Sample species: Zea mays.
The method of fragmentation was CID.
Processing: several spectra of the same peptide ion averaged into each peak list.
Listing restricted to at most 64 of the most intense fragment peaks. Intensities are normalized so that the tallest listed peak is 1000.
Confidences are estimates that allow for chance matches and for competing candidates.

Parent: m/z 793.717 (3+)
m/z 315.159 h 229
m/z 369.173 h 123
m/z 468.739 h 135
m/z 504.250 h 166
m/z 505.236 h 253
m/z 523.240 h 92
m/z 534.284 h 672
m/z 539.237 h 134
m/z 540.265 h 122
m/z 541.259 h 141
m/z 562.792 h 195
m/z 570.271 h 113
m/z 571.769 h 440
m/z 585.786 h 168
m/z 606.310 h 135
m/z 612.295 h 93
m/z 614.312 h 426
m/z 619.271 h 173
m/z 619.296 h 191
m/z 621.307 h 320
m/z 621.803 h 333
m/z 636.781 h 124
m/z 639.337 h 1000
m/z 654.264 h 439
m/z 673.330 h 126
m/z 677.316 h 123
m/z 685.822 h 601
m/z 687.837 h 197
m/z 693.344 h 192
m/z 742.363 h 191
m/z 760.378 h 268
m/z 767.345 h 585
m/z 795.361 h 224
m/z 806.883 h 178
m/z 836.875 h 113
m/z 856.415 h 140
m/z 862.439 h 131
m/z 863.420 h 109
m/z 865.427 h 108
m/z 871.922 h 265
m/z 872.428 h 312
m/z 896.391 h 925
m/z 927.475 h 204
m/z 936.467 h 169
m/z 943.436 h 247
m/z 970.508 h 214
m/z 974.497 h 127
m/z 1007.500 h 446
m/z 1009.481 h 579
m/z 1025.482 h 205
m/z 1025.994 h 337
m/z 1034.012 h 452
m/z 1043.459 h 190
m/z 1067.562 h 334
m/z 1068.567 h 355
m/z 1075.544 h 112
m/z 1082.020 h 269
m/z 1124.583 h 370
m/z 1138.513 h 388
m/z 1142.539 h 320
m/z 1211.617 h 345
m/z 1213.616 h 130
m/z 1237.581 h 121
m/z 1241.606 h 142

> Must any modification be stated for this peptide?
Nope.

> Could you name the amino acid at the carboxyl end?
K, that is, lysine.

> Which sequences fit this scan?
SELDGLHYQVVEIELDDGGYK
Match confidence: firm, 99%
Close rivals: -

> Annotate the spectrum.
505.236 [y9(2+)]; 539.237 [y5]; 571.769 [b10(2+)]; 612.295 [b11-H2O(2+)]; 619.296 [y11(2+)]; 621.307 [b11(2+)]; 621.803 [b11(2+) isotope]; 654.264 [y6]; 677.316 [b12-NH3(2+)]; 685.822 [b12(2+)]; 742.363 [b13(2+)]; 767.345 [y7]; 806.883 [b14(2+)]; 863.420 [b15(2+)]; 896.391 [y8]; 1009.481 [y9]; 1025.482 [y18(2+)]; 1025.994 [y18(2+) isotope]; 1043.459 [b9]; 1082.020 [y19(2+)]; 1138.513 [y10]; 1142.539 [b10]; 1213.616 [a11]; 1237.581 [y11]; 1241.606 [b11]